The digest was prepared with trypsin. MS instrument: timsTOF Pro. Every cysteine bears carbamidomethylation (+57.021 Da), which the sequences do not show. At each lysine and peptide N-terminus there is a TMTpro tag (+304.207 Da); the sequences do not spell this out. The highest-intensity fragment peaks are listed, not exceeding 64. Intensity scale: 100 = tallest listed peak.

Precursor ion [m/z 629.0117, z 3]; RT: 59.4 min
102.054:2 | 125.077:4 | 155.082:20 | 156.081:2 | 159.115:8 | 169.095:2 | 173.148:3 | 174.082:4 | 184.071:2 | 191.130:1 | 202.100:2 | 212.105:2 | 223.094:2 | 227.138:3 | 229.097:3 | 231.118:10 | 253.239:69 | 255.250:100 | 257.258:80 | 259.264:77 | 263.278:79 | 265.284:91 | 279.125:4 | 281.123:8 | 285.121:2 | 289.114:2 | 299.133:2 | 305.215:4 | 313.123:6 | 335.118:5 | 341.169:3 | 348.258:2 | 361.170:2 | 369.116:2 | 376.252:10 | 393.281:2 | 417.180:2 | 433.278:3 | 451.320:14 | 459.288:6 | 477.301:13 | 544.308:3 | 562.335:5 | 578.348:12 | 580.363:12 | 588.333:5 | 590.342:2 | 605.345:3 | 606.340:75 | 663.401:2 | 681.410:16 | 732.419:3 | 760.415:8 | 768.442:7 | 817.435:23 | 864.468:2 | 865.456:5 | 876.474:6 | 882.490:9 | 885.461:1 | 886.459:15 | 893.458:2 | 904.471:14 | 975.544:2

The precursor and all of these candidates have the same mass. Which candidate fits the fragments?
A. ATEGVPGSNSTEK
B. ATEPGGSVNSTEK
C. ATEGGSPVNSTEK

Best fit: B
Matched b and y fragment ions: 8 for A, 11 for B and 9 for C.

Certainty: 99%
Peak identities: imm E (102.05) | internal-PGG (212.11) | internal-PGGS (299.13) | intact tag (305.22) | a1 (348.26) | b1 (376.25) | y1 (451.32) | b2-H2O (459.29) | b2 (477.30) | a3 (578.35) | y2 (580.36) | b3-H2O (588.33) | b3 (606.34) | y3-H2O (663.40) | y3 (681.41) | a5 (732.42) | b5 (760.42) | y4 (768.44) | b6 (817.44) | y5-H2O (864.47) | y5-NH3 (865.46) | a7 (876.47) | y5 (882.49) | b7-H2O (886.46) | b7 (904.47)